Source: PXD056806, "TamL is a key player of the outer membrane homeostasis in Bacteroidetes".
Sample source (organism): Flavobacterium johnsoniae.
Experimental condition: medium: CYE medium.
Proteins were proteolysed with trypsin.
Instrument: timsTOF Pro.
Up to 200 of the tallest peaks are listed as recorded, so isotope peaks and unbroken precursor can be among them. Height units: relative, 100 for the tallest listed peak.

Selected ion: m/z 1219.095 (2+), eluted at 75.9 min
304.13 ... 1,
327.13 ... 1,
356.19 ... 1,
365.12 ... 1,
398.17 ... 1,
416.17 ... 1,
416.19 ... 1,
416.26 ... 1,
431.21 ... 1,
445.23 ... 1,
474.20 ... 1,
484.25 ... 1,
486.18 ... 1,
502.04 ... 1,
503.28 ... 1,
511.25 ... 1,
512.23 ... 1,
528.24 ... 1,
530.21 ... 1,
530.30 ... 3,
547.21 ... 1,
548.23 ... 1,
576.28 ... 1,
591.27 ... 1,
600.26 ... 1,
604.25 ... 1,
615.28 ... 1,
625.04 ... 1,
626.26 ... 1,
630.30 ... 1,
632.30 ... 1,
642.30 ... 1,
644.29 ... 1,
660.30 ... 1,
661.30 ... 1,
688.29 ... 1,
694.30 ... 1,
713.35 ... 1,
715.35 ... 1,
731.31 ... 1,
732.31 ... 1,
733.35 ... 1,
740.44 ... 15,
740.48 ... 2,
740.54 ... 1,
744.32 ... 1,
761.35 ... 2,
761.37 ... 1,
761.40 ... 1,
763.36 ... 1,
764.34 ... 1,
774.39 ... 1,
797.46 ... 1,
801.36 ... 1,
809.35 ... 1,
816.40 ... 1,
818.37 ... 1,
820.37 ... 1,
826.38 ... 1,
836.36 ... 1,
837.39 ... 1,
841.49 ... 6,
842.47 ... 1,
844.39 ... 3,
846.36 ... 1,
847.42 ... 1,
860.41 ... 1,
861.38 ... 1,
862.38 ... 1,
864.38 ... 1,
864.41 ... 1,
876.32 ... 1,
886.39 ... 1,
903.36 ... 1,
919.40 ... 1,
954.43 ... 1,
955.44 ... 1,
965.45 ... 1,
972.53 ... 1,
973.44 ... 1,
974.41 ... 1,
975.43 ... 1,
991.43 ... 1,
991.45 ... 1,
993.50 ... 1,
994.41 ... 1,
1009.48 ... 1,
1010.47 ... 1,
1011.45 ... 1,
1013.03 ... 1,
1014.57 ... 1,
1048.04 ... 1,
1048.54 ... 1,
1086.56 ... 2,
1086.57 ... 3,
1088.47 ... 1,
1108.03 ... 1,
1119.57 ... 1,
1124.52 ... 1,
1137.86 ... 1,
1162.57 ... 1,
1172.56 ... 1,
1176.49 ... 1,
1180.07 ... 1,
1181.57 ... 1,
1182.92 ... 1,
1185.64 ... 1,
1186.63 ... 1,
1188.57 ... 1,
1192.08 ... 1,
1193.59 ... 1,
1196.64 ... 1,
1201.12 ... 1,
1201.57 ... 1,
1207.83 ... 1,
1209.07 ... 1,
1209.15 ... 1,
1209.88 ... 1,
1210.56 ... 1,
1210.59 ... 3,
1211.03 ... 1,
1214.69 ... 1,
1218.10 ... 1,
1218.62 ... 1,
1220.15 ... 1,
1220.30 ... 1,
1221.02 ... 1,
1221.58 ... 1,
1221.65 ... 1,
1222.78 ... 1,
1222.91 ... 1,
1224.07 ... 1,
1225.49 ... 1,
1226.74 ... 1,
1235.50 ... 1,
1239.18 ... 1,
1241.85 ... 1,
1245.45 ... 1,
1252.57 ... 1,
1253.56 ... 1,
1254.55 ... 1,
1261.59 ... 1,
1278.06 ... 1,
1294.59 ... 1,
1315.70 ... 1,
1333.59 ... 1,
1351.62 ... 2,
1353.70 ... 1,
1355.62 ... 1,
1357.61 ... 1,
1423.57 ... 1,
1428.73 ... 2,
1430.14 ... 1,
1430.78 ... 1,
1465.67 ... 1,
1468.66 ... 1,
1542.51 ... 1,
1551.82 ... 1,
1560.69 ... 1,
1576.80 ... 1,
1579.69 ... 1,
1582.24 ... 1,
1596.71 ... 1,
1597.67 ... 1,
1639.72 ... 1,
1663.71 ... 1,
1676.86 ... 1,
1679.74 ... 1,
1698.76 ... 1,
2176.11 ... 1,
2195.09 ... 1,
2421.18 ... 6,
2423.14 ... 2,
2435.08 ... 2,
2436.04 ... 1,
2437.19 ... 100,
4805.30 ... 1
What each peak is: internal TAM 304.13; internal INQ 356.19; b4-H2O 398.17; b4 416.17; y3 416.26; y4 530.30; b5 547.21; a6 632.30; b6 660.30; b6 iso1 661.30; a7 733.35; y6 740.44; b7-NH3 744.32; b7 761.35; y7 841.49; b8-H2O 844.39; y8 972.53; b9-H2O 991.45; y9 1086.57; y10 1185.64; parent-NH3 2+ 1210.59; b11 1252.57; b12 1351.62; y12 1428.73; b13 1465.67; b14-NH3 1579.69; b14 1596.71; y14 1676.86; b15-H2O 1679.74; y19-H2O 2176.11; parent 2437.19
Possible peptides: {"NETAMLTTFNEVNMTPINQIR": "probable, 90%"}
Modified residues: none
Formula: C103H169N29O35S2
Matched intensity: 72%
Bond coverage: 12 of 20
Neutral mass: 2436.175 Da